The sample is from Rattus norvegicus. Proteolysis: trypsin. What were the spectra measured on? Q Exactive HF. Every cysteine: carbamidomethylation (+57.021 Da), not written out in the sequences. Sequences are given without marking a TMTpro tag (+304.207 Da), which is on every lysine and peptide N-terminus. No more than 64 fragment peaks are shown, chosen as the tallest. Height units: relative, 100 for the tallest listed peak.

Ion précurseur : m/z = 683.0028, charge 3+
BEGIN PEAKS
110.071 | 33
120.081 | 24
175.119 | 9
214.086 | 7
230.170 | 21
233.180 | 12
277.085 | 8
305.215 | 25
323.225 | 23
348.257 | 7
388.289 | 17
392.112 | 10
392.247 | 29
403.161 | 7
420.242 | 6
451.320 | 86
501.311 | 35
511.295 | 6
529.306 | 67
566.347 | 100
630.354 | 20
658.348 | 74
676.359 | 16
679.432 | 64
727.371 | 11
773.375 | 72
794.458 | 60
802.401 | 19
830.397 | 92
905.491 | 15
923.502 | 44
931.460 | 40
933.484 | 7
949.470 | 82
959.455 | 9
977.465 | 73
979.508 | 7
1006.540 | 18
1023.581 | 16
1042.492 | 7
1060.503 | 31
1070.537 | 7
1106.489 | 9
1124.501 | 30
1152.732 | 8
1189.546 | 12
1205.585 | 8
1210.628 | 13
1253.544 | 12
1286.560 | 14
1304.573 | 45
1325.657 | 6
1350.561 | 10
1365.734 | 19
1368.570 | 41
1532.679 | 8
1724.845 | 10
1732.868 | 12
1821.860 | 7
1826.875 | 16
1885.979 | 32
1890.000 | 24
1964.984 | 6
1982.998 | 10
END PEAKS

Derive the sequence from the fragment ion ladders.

Precursor (3+) at m/z 683.0028: neutral mass 2045.987 Da.

y series, read from the C-terminus, beginning at water plus a proton (19.018):
y1 451.320: +432.302 = K(+304.21)
y2 566.347: +115.027 = D
y3 679.432: +113.085 = L/I
y4 794.458: +115.026 = D
y5 923.502: +129.044 = E
y6 1070.537: +147.035 = M(+15.99)
Spacing between the final y ion and MH+: 976.46 = a stretch of undetermined residues

We read the b series from the N-terminus, starting from a proton (1.007):
b1 392.247: +391.240 = S with the terminal +304.21
b2 529.306: +137.059 = H
b3 658.348: +129.042 = E
b4 773.375: +115.027 = a mass that would fit D
b5 830.397: +57.022 = G
b6 977.465: +147.068 = F
b7 1124.501: +147.036 = M(+15.99)
b8 1253.544: +129.043 = E
b9 1368.570: +115.026 = D
MH+ minus water minus the last b ion: 660.41 = a stretch of undetermined residues

These steps get as far as SHE[115.027 Da]GFM(+15.99)EDLDK, leaving the gaps open. Each L may be isoleucine.

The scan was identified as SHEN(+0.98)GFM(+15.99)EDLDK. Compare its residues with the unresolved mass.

- N(+0.98): calculated 115.027, observed 115.027
The whole peptide comes to 2045.986 Da, against 2045.987 measured.

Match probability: 99%
Fragment ions: 566.347 = y2, 830.397 = b5, 451.320 = y1, 949.470 = a6, 658.348 = b3, 977.465 = b6, 773.375 = b4, 529.306 = b2, 679.432 = y3, 794.458 = y4, 1304.573 = b9-CH4SO, 923.502 = y5, 1368.570 = b9, 501.311 = a2, 110.071 = Imm-H, 1060.503 = b7-CH4SO, 1124.501 = b7, 392.247 = b1, 305.215 = cleaved tag, 120.081 = Imm-F, 630.354 = a3, 802.401 = a5, 1006.540 = y6-CH4SO, 905.491 = y5-H2O, 1210.628 = y8-CH4SO, 1189.546 = b8-CH4SO, 1253.544 = b8, 392.112 = int M(+15.99)ED, 1350.561 = b9-H2O, 959.455 = b6-H2O, 1106.489 = b7-H2O, 277.085 = int M(+15.99)E, 1532.679 = b11-CH4SO, 1070.537 = y6, 511.295 = b2-H2O, 1325.657 = y9-CH4SO